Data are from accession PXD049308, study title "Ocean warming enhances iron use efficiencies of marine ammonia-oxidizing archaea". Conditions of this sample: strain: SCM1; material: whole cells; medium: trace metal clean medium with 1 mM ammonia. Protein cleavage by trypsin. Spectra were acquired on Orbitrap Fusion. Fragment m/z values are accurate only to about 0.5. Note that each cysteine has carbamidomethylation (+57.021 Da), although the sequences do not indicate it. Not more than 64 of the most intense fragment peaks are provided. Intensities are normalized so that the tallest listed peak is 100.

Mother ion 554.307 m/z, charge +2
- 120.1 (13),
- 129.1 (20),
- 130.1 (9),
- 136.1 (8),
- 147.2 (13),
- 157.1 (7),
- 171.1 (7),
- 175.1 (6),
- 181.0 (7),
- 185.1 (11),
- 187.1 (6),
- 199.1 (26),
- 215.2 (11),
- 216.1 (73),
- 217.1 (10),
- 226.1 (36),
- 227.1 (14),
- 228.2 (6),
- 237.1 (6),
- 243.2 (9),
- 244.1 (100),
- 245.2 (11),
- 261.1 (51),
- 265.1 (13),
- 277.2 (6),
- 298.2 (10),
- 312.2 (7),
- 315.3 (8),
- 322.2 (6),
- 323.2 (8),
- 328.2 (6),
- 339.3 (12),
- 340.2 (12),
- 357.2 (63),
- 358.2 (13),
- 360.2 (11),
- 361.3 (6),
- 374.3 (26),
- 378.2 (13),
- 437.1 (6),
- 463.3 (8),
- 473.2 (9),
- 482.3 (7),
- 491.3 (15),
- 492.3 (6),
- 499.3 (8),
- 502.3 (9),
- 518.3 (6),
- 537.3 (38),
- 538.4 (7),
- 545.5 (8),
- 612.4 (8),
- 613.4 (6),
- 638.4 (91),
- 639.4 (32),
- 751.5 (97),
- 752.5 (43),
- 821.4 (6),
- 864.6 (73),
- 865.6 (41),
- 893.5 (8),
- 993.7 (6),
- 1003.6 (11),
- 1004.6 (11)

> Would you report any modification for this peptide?
No modification to report.

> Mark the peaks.
129.1 y1-H2O+, 136.1 Y immonium, 147.2 y1+, 216.1 a2+, 226.1 b2-H2O+, 243.2 y2-H2O+, 244.1 b2+, 261.1 y2+, 339.3 b3-H2O+, 340.2 b3-NH3+, 357.2 b3+, 358.2 b3+ isotope, 374.3 y3+, 537.3 y4+, 538.4 y4+ isotope, 545.5 parent-H2O++, 638.4 y5+, 639.4 y5+ isotope, 751.5 y6+, 752.5 y6+ isotope, 864.6 y7+, 865.6 y7+ isotope, 993.7 y8+

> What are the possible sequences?
NELITYINK 99%

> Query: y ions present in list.
y1, y2, y3, y4, y5, y6, y7 and y8.

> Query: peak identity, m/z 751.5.
The peak at m/z 751.5 belongs to y6+, i.e. the last 6 residues (ITYINK), charge 1+.

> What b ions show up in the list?
b2 and b3.

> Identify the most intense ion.
What appears at m/z 244.1 is b2+, namely the first 2 residues (NE), charge 1+.